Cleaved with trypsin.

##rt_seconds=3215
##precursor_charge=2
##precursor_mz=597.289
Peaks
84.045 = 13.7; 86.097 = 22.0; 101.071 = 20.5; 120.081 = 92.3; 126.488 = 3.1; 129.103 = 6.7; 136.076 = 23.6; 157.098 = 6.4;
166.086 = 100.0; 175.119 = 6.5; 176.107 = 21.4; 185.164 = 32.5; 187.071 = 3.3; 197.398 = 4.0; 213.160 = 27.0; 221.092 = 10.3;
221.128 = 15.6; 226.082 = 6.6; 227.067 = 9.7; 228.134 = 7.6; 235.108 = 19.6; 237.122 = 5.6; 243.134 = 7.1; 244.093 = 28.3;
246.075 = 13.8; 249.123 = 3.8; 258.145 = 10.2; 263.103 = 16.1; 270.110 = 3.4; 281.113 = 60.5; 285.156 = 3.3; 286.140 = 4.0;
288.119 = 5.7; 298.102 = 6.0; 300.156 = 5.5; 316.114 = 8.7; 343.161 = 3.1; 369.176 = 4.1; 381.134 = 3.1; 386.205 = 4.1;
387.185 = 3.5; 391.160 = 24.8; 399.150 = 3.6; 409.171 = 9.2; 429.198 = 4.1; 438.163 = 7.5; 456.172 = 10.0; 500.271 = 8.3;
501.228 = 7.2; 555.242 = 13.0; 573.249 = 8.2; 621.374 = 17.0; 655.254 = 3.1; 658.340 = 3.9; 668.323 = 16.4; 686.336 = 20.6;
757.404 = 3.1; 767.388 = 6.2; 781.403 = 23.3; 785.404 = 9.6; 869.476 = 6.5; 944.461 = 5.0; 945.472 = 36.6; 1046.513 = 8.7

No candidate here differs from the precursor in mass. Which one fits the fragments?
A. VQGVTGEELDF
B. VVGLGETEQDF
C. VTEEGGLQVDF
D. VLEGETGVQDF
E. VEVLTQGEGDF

Answer: D

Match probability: 0.99
Assigned peaks: 166.086 y1 +F, 281.113 y2 +D, 409.171 y3 +Q, 213.160 b2 +VL, 686.336 b7, 785.404 b8 +V, 263.103 y2-H2O, 391.160 y3-H2O, 668.323 b7-H2O, 767.388 b8-H2O, 185.164 a2, 658.340 a7, 757.404 a8, 129.103 internal GV-CO, 157.098 internal GV, 187.071 internal EG, 228.134 internal VQ, 243.134 internal LE, 244.093 internal QD, 258.145 internal TGV, 270.110 internal GET-H2O, 285.156 internal GVQ, 288.119 internal GET, 298.102 internal EGE-H2O, 300.156 internal LEG, 316.114 internal EGE, 343.161 internal VQD, 386.205 internal TGVQ, 387.185 internal ETGV, 429.198 internal LEGE, 84.045 Imm-E-H2O, 86.097 Imm-L/I, 101.071 Imm-Q, 120.081 Imm-F